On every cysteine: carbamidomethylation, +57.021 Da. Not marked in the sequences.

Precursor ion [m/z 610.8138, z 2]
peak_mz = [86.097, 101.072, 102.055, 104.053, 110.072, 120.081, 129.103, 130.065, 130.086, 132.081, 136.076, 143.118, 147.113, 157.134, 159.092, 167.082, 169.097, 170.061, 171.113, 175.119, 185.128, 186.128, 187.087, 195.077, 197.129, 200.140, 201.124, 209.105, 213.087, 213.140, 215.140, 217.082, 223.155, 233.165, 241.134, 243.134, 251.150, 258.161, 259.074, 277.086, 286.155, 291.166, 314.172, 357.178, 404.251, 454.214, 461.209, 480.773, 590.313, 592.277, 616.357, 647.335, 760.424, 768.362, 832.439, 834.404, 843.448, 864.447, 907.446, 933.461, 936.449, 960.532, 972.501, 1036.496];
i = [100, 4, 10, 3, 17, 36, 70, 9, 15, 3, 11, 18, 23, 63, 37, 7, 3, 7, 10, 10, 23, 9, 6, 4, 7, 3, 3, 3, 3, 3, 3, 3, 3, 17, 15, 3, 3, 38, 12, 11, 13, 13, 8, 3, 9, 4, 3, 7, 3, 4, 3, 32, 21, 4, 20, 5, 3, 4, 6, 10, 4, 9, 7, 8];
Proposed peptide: AIEM[Oxidation]LGGELGSK - confident, 99%
Elemental formula: C51H89N13O19S
Explained intensity: 51%
Cleavages seen: 8 of 11
Protein's organism: Mus musculus
Order not shown by the fragments: A1-I2, G7-E8, G10-S11
Fragment annotation: 86.097 [imm. L/I], 102.055 [imm. E], 104.053 [imm. M], 129.103 [y1-H2O], 130.086 [y1-NH3], 147.113 [y1], 157.134 [a2], 185.128 [b2], 291.166 [y3], 314.172 [b3], 357.178 [int. LGGE], 404.251 [y4], 461.209 [b4], 590.313 [y6], 647.335 [y7], 760.424 [y8], 907.446 [y9], 972.501 [y10-CH4SO], 1036.496 [y10]

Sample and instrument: The sample was obtained from Mus musculus. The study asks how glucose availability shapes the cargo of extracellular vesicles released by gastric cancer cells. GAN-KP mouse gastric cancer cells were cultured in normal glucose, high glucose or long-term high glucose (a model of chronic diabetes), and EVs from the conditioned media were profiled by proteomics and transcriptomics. Sample conditions: strain: GAN-KP gastric cancer cells; material: extracellular vesicles from conditioned medium. Protease for the digest: trypsin. Measurements were performed with Q Exactive as the instrument.